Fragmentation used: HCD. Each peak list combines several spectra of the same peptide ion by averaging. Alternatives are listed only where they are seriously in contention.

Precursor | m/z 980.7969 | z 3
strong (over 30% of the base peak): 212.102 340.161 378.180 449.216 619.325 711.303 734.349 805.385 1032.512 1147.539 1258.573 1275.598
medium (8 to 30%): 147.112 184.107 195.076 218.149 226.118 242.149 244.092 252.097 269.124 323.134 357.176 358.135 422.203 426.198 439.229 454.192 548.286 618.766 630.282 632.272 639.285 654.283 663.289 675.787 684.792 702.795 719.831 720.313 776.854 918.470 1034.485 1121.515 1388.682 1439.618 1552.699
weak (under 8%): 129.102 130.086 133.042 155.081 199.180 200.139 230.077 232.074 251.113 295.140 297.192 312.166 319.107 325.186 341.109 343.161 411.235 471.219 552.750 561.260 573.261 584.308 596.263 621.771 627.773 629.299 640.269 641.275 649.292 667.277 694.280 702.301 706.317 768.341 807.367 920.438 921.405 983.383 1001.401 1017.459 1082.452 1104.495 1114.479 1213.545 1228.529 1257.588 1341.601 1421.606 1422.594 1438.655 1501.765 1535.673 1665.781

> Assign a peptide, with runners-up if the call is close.
NPGAVNAC[+57.0215]HLSC[+57.0215]SALLQDNIADAVAC[+57.0215]AK, 0.99

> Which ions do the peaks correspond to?
y1-18 at 129.102 | y1-17 at 130.086 | C(cam) immonium at 133.042 | y1 at 147.112 | internal-PG at 155.081 | a2 at 184.107 | b2-17 at 195.076 | y2-18 at 200.139 | b2 at 212.102 | y2 at 218.149 | internal-PGA at 226.118 | internal-DN at 230.077 | internal-AC[+57.0215] at 232.074 | internal-LQ at 242.149 | internal-QD at 244.092 | b3-18 at 251.113 | b3-17 at 252.097 | b3 at 269.124 | a4 at 312.166 | internal-C[+57.0215]SA at 319.107 | b4-17 at 323.134 | internal-PGAV at 325.186 | b4 at 340.161 | internal-DNI at 343.161 | internal-LQD at 357.176 | internal-QDN at 358.135 | y3 at 378.180 | a5 at 411.235 | b5-17 at 422.203 | b5 at 439.229 | y4 at 449.216 | internal-LQDN at 471.219 | y5 at 548.286 | b11-17(2+) at 552.750 | b11(2+) at 561.260 | y6 at 619.325 | y12-18(2+) at 629.299 | b12-18(2+) at 632.272 | b12(2+) at 641.275 | b13-18(2+) at 675.787 | b13(2+) at 684.792 | b14-18(2+) at 711.303 | b14(2+) at 720.313 | y7 at 734.349 | b15-17(2+) at 768.341 | b15(2+) at 776.854 | y8 at 805.385 | y9 at 918.470 | b9 at 921.405 | b10-17 at 1017.459 | y10 at 1032.512 | b10 at 1034.485 | b11-17 at 1104.495 | b11 at 1121.515 | y11 at 1147.539 | y12-18 at 1257.588 | y12-17 at 1258.573 | y12 at 1275.598 | y13 at 1388.682 | b14-18 at 1421.606 | b14-17 at 1422.594 | b14 at 1439.618 | y14 at 1501.765 | b15-17 at 1535.673 | b15 at 1552.699 | b16 at 1665.781

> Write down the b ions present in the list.
b2, b3, b4, b5, b9, b10, b11, b12, b13, b14, b15 and b16.

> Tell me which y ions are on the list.
y1, y2, y3, y4, y5, y6, y7, y8, y9, y10, y11, y12, y13 and y14.

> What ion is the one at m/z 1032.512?
That peak, m/z 1032.512, is y10: the last 10 residues (NIADAVACAK), charge 1+.